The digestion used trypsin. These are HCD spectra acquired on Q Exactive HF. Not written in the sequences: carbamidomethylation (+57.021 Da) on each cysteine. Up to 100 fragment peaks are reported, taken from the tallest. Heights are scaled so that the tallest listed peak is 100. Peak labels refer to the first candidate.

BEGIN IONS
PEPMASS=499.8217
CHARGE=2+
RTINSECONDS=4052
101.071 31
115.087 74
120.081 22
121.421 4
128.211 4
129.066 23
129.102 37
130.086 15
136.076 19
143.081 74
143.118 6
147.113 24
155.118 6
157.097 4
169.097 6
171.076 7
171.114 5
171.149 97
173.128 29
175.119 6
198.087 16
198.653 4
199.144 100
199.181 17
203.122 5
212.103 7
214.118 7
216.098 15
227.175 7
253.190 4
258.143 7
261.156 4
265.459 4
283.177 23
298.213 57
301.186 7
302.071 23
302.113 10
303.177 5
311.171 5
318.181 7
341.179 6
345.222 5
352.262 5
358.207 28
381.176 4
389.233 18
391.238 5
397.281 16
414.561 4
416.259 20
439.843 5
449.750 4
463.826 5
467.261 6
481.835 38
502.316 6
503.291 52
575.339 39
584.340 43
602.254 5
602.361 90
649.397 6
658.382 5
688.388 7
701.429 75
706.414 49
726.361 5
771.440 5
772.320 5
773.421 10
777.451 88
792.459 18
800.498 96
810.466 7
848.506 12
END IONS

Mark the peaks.
y1	175.12
y3	345.22
y4	416.26
y5	503.29
y6	602.36
y7	701.43
y8	800.50
b2	199.14
b3	298.21
b4	397.28
y6-H2O	584.34
a2	171.15
internal IG-CO	143.12
internal IG	171.11
internal VSA	258.14

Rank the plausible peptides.
1. VVVVVSAIGR (0.99)